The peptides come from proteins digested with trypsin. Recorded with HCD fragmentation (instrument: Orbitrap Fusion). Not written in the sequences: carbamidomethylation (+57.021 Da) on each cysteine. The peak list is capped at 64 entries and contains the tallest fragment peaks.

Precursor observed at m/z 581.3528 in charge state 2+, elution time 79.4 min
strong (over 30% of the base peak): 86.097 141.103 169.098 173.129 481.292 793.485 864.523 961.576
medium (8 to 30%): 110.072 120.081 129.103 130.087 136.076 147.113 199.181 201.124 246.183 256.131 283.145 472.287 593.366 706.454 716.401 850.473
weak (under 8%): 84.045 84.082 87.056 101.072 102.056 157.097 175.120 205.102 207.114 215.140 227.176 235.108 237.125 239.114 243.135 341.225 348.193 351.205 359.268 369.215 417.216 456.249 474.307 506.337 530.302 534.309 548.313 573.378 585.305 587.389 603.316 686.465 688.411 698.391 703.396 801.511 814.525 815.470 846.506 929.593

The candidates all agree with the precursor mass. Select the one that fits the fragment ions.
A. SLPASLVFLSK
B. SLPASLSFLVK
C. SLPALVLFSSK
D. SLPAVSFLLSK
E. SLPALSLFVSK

Candidate B, SLPASLSFLVK. b and y ions that find a matching peak: 11 for A, 13 for B, 7 for C, 8 for D and 8 for E.

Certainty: very strong
Assigned peaks:
147.113: y1
246.183: y2
359.268: y3
506.337: y4
593.366: y5
706.454: y6
793.485: y7
864.523: y8
961.576: y9
481.292: y9++
201.124: b2
369.215: b4
456.249: b5
129.103: y1-H2O
130.087: y1-NH3
846.506: y8-H2O
472.287: y9-H2O++
351.205: b4-H2O
173.129: a2
141.103: internal PA-CO
169.098: internal PA
207.114: internal SF-CO
235.108: internal SF
256.131: internal PAS
348.193: internal LSF
603.316: internal PASLSF
84.082: K-NH3 immonium
86.097: L/I immonium
120.081: F immonium